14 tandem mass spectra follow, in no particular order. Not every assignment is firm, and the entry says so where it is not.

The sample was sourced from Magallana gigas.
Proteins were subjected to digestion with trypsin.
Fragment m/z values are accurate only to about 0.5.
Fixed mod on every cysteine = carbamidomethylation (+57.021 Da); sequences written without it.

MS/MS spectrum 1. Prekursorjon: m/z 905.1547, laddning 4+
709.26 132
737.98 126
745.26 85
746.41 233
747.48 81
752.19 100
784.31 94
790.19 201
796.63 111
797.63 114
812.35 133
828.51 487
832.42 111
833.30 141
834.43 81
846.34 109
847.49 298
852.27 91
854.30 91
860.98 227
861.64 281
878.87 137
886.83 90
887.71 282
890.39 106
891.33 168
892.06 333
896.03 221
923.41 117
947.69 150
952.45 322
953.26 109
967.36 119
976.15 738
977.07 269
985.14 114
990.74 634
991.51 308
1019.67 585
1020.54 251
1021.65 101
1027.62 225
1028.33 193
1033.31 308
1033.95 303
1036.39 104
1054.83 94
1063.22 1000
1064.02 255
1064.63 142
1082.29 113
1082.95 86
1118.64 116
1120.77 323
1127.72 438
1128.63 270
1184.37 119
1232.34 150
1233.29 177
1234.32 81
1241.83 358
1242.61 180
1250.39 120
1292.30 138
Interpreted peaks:
y17²⁺ 890.39
y18²⁺ 947.69
y19²⁺ 976.15
y20²⁺ 1019.67
y21²⁺ 1063.22
y22²⁺ 1127.72
y23²⁺ 1184.37
y24²⁺ 1241.83
y28³⁺ 990.74
y31³⁺ 1120.77
b8 1036.39
b10 1250.39
b7-NH3 833.30
b6-H2O or y7-NH3 745.26
y27³⁺ or b26³⁺ 952.45
y29³⁺ or b19-H2O²⁺ 1033.31
b7-NH3 M+1 834.43
Proposed peptide: QEDFQDSWVDLESSGNSTGALHSIHNGNSEVEK via the M+1 peak [25%] / QEDFQDSWVDLESSGNSTGALHSIHN(deam)GNSEVEK [20%] / QEDFQDSWVDLESSGN(deam)STGALHSIHNGNSEVEK [10%] / none of these [45%]

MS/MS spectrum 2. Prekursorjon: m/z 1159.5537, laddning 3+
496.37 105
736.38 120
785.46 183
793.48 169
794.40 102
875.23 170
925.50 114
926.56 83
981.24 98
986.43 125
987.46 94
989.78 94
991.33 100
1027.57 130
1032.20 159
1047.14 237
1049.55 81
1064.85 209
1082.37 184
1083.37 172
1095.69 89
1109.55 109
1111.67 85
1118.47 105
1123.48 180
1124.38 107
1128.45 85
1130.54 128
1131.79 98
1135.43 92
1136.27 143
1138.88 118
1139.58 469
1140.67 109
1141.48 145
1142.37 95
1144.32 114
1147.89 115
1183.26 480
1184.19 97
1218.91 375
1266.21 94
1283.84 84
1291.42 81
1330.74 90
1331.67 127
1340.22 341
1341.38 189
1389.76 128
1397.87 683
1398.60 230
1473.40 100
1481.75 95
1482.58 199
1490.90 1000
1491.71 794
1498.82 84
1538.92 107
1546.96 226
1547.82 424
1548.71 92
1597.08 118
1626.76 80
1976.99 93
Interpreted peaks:
y6 785.46
y8 1027.57
y10 1283.84
y12²⁺ 736.38
y13²⁺ 793.48
y14²⁺ 875.23
y15²⁺ 925.50
y16²⁺ 989.78
y17²⁺ 1047.14
y18²⁺ 1082.37
y19²⁺ 1139.58
y20²⁺ 1183.26
y21²⁺ 1218.91
y23²⁺ 1340.22
y24²⁺ 1397.87
y25²⁺ 1490.90
y26³⁺ 1032.20
y27²⁺ 1597.08
b5 496.37
b10 1111.67
b14 1498.82
b15 1626.76
b25²⁺ 1389.76
y19-H2O²⁺ 1130.54
b14-NH3 or y25-H2O²⁺ 1481.75
Proposed peptide: GLIVLWDNEASNADQTYNSTQQLESLSWHR via the M+1 peak [85%] / none of these [15%]

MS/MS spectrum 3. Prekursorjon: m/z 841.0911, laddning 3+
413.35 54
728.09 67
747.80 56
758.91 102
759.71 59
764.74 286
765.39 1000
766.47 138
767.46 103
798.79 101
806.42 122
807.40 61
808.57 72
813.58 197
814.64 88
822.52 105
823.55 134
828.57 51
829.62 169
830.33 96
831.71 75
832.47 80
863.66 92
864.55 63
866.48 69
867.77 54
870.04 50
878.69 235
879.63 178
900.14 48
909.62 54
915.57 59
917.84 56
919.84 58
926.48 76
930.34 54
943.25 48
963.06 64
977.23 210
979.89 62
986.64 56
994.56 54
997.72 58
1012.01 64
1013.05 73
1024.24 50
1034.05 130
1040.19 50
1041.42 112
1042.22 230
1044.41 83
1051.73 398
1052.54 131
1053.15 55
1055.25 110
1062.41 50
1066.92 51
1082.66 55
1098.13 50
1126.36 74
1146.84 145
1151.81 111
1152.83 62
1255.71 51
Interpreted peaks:
y7 765.39
y15²⁺ 798.79
y19²⁺ 1055.25
b4 413.35
b8 926.48
b15²⁺ 822.52
b18²⁺ 963.06
b15-H2O²⁺ 813.58
y8 or b16²⁺ 878.69
y7 M+1 766.47
Proposed peptide: VELAPWN(deam)DVFSPSSILPASFTSR [30%] / none of these [70%]

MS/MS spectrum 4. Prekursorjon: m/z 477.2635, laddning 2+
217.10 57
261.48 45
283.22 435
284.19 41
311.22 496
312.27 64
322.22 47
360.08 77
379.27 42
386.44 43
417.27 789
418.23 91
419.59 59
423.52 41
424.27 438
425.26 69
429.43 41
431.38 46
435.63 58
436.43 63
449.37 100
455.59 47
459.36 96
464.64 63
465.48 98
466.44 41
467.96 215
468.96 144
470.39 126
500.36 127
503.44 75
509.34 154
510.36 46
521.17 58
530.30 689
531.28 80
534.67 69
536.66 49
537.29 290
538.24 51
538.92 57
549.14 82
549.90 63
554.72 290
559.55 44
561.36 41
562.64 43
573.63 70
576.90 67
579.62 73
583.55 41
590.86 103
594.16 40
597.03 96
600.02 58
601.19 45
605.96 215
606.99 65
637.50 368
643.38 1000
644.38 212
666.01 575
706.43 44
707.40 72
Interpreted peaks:
y4 417.27
y5 530.30
y6 643.38
b2 311.22
b3 424.27
b4 537.29
a2 283.22
a4 509.34
y4 M+1 418.23
b3 M+1 425.26
y5 M+1 531.28
b4 M+1 538.24
y6 M+1 644.38
Proposed peptide: YFLIGQGR [95%]

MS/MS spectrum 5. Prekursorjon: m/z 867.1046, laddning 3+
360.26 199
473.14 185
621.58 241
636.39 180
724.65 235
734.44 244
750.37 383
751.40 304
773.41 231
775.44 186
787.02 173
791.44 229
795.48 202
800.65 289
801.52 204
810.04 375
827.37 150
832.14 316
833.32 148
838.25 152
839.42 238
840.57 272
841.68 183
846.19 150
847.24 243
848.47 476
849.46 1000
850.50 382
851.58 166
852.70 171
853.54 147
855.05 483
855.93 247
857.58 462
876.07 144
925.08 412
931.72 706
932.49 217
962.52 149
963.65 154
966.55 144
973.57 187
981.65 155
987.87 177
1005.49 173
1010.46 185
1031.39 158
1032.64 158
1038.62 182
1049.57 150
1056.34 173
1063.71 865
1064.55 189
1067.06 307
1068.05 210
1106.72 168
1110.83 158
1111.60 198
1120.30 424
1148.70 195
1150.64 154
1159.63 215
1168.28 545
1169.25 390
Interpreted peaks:
y3 360.26
y4 473.14
y5 636.39
y6 750.37
y7 849.46
y8 962.52
y9 1049.57
y10 1150.64
y18²⁺ 1005.49
y19²⁺ 1056.34
y20²⁺ 1106.72
b10 963.65
b15²⁺ 775.44
b18²⁺ 925.08
b20²⁺ 1063.71
b21²⁺ 1120.30
b22²⁺ 1148.70
y7 M+1 850.50
Proposed peptide: SGEITTSSLSDEQITSLVNYIGQR via the M+1 peak [99%]

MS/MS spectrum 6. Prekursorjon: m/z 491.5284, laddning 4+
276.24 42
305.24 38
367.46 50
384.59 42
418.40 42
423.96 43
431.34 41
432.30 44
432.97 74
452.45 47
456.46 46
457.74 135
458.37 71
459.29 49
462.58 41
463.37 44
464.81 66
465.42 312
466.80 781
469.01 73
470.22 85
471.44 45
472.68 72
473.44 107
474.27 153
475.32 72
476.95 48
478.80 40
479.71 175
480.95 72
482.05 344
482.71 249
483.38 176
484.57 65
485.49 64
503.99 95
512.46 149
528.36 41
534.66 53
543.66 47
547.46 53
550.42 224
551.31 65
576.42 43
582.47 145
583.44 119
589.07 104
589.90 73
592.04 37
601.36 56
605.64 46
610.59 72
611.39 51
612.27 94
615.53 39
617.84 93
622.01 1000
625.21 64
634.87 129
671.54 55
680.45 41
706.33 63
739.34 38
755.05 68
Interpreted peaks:
y5 601.36
y10²⁺ 550.42
y17³⁺ 622.01
b12²⁺ 617.84
y14³⁺ or y4 503.99
Proposed peptide: VPEKPVNVPVSSKPVEEK via the M+1 peak [98%]

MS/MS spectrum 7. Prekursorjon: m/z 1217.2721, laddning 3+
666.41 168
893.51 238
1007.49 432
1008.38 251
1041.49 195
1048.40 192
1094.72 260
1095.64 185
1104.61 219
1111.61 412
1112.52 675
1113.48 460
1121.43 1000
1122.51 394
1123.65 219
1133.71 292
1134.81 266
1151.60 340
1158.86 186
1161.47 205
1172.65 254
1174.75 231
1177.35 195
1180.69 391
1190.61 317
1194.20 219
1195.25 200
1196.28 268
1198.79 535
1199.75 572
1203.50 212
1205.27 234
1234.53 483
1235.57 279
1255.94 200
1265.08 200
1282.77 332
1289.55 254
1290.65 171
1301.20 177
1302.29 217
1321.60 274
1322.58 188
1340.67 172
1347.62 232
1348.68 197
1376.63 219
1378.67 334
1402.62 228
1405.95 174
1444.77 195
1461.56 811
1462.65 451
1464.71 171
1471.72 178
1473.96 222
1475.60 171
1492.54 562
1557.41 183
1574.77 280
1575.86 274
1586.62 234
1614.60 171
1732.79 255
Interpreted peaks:
y8 893.51
y9 1007.49
y10 1121.43
y11 1234.53
y12 1347.62
y13 1461.56
y14 1574.77
y22²⁺ 1180.69
y24²⁺ 1301.20
b9 1048.40
b10 1161.47
b11 1289.55
b12 1376.63
b16 1732.79
b20²⁺ 1094.72
b21²⁺ 1151.60
b23²⁺ 1265.08
b24²⁺ 1321.60
b25²⁺ 1378.67
b27²⁺ 1492.54
y9 M+1 1008.38
y10 M+1 1122.51
y11 M+1 1235.57
b11 M+1 1290.65
y12 M+1 1348.68
y13 M+1 1462.65
y14 M+1 1575.86
Proposed peptide: DEHTVSSYELQSSGLVQTLLNILNNNIEDSTSK via the M+1 peak [90%]

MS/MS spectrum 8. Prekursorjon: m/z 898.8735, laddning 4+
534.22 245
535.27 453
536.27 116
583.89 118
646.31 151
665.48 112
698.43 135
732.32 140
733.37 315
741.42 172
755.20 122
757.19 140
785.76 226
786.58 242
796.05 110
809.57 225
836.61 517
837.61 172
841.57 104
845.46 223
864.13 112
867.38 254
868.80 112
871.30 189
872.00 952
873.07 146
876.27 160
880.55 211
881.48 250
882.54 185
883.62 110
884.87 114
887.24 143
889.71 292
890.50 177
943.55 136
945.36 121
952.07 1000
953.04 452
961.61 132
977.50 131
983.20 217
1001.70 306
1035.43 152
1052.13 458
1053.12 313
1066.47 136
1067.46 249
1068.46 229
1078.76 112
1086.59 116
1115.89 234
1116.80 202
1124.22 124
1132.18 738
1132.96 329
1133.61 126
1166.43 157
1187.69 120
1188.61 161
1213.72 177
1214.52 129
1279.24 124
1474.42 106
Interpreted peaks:
y5 646.31
y14²⁺ 836.61
y15²⁺ 872.00
y16²⁺ 952.07
y17²⁺ 1001.70
y18²⁺ 1052.13
y19²⁺ 1132.18
y19³⁺ 755.20
y20²⁺ 1213.72
y20³⁺ 809.57
y21²⁺ 1279.24
b9 1035.43
b10 1166.43
b10²⁺ 583.89
b11²⁺ 665.48
b13²⁺ 796.05
b14²⁺ 845.46
y9-H2O 1086.59
Proposed peptide: FVYGHDGMQMYCTVCATGMYDKESNPECIK via the M+1 peak [85%] / none of these [15%]

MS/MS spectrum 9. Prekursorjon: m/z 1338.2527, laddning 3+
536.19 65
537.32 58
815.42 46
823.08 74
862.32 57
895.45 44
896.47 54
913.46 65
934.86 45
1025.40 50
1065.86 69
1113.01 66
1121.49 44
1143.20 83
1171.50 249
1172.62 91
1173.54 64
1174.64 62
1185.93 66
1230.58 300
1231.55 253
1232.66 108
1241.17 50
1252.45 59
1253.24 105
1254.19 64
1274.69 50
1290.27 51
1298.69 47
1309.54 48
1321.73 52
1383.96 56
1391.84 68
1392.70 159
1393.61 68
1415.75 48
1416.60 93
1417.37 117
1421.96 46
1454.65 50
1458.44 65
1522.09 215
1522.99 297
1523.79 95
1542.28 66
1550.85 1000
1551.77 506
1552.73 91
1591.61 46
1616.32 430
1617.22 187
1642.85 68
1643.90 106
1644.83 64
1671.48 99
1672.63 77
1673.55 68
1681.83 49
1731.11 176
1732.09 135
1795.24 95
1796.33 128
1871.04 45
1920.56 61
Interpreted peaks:
y4 536.19
y10 1230.58
y14 1642.85
y16²⁺ 934.86
y19²⁺ 1143.20
y20²⁺ 1171.50
y21²⁺ 1253.24
y23²⁺ 1416.60
y25²⁺ 1522.09
y27²⁺ 1616.32
y29²⁺ 1731.11
y30²⁺ 1795.24
b18²⁺ 1121.49
b19²⁺ 1185.93
b28²⁺ 1681.83
y26²⁺ or b26²⁺ 1550.85
b13 or y28-H2O²⁺ 1671.48
y10 M+1 1231.55
Proposed peptide: EYMETQMGPDYYYGRPYPQ(deam)PAMIGPYVYDMETR [80%] / none of these [20%]

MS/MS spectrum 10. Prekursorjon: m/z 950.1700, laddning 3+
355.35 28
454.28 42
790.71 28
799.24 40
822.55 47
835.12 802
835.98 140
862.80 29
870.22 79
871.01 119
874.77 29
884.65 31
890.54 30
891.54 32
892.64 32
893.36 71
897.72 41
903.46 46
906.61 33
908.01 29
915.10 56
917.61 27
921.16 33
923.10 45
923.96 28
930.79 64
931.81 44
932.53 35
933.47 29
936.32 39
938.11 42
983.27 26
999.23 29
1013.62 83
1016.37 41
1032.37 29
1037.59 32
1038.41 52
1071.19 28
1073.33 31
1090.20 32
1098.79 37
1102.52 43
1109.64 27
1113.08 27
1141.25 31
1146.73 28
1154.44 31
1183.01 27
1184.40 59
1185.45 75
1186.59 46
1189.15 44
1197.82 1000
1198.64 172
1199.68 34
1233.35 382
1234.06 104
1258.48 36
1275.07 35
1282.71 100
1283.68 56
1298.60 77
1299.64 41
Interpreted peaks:
y19²⁺ 1013.62
y21²⁺ 1098.79
y23²⁺ 1197.82
y24²⁺ 1233.35
y25²⁺ 1282.71
b5 454.28
b9 822.55
Proposed peptide: GLLVAPTGIPITGHLFGEGIYSSDSFAK via the M+1 peak [75%] / none of these [25%]

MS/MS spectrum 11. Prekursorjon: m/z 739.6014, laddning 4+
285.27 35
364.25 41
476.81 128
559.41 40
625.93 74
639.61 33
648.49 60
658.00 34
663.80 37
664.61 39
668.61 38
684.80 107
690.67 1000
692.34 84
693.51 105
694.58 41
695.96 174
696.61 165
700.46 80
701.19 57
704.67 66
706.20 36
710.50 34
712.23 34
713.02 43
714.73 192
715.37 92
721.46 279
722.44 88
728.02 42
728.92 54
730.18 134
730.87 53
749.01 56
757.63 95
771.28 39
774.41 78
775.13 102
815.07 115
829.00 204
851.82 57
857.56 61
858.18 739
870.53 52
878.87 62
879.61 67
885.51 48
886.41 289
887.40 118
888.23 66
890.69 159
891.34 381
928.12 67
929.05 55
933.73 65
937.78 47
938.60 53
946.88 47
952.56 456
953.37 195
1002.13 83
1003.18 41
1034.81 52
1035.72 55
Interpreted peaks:
y6 692.34
y8 952.56
y8²⁺ 476.81
y12²⁺ 693.51
y13²⁺ 757.63
y14²⁺ 815.07
y18³⁺ 690.67
y21³⁺ 829.00
y22³⁺ 858.18
b3 285.27
b7 771.28
b8 886.41
b13²⁺ 721.46
b18²⁺ 1002.13
y8 M+1 953.37
Proposed peptide: VGQVSYHDPSKQDQGFTKPYSEETAR via the M+1 peak [85%] / none of these [15%]

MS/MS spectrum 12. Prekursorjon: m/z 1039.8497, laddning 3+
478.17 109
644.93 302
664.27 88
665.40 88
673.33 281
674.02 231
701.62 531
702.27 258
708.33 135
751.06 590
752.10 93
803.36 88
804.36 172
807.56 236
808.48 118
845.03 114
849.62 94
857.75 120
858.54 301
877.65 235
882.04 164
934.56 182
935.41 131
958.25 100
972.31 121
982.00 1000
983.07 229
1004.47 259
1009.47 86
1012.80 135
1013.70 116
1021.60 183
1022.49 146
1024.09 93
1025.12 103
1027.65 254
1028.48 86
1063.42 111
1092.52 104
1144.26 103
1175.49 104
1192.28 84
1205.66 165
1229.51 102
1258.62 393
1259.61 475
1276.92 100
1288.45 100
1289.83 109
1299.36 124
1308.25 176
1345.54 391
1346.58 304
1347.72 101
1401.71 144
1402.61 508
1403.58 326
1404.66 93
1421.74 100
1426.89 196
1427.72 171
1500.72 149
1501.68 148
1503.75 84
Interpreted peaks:
y4 478.17
y6 708.33
y9 1063.42
y12²⁺ 674.02
y13²⁺ 702.27
y18²⁺ 972.31
b10 1175.49
b11 1288.45
b11²⁺ 644.93
b12 1401.71
b13 1500.72
b13²⁺ 751.06
b14²⁺ 807.56
b26²⁺ 1421.74
y7-H2O 803.36
y7-NH3 804.36
b6-NH3 673.33
b16-H2O²⁺ 877.65
y20²⁺ or b20²⁺ 1092.52
b22²⁺ or y22-H2O²⁺ 1205.66
b13 M+1 1501.68
Proposed peptide: VM(ox)SDLQDEQILLVLTGPGQ(deam)QNITEAMEK [60%] / VM(ox)SDLQDEQILLVLTGPGQQ(deam)NITEAMEK [20%] / none of these [20%]
Same sequence; the site is what is uncertain.

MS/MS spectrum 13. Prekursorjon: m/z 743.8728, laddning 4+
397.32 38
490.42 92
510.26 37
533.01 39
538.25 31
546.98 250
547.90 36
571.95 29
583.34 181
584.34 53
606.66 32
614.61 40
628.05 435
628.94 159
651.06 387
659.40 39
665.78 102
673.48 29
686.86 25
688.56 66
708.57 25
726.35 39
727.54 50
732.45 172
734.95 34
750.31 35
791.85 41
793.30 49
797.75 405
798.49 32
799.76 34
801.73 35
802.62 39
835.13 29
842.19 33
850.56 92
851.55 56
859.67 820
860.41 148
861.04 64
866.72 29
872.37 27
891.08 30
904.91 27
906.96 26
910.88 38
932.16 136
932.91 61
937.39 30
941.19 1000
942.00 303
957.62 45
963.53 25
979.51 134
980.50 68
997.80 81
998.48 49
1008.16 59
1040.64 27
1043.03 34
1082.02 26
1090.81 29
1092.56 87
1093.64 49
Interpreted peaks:
y4 538.25
y6 750.31
y14²⁺ 859.67
y15²⁺ 941.19
y20³⁺ 797.75
b5 583.34
b8 850.56
b9 979.51
b9²⁺ 490.42
b10 1092.56
b10²⁺ 546.98
y6-H2O 732.45
y15-H2O²⁺ 932.16
y15³⁺ or b11²⁺ 628.05
y16²⁺ or b17-NH3²⁺ 997.80
b5 M+1 584.34
b8 M+1 851.55
b9 M+1 980.50
b10 M+1 1093.64
Proposed peptide: KDPEIPLGELYN(deam)NIYIHPDPDYTVR [55%] / KDPEIPLGELYNN(deam)IYIHPDPDYTVR [40%]
Same sequence; the site is what is uncertain.

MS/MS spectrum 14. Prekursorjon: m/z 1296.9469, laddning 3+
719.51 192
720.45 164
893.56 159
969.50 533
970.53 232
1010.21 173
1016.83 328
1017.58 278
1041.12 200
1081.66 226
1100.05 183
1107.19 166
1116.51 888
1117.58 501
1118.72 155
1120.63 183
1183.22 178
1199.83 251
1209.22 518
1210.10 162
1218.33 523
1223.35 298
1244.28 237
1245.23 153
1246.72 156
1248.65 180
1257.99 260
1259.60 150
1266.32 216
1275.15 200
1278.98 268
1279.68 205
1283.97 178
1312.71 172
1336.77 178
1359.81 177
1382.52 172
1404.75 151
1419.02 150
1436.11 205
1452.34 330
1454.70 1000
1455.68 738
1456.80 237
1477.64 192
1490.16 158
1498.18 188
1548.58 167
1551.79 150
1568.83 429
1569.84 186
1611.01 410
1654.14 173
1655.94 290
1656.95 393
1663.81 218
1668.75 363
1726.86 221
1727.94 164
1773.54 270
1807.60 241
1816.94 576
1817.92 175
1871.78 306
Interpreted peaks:
y7 719.51
y9 969.50
y10 1116.51
y13 1454.70
y14 1568.83
y15 1655.94
y16 1726.86
y20²⁺ 1107.19
y24²⁺ 1382.52
y26²⁺ 1490.16
y28²⁺ 1611.01
y29²⁺ 1668.75
y31²⁺ 1773.54
y32²⁺ 1816.94
b21²⁺ 1218.33
b29²⁺ 1663.81
b33²⁺ 1871.78
y14-NH3 1551.79
y22-H2O²⁺ 1259.60
b8-NH3 893.56
b12-NH3 1336.77
b21-H2O²⁺ 1209.22
y9 M+1 970.53
y13 M+1 1455.68
y14 M+1 1569.84
y16 M+1 1727.94
Proposed peptide: QQSPIDIQTDKVCYDQ(deam)ELASNPLQFSYGVCQGAK [50%] / QQSPIDIQTDKVCYDQELASN(deam)PLQFSYGVCQGAK [25%] / QQSPIDIQ(deam)TDKVCYDQELASNPLQFSYGVCQGAK [5%] / QQSPIDIQTDKVCYDQELASNPLQ(deam)FSYGVCQGAK [5%]
Same sequence; the site is what is uncertain.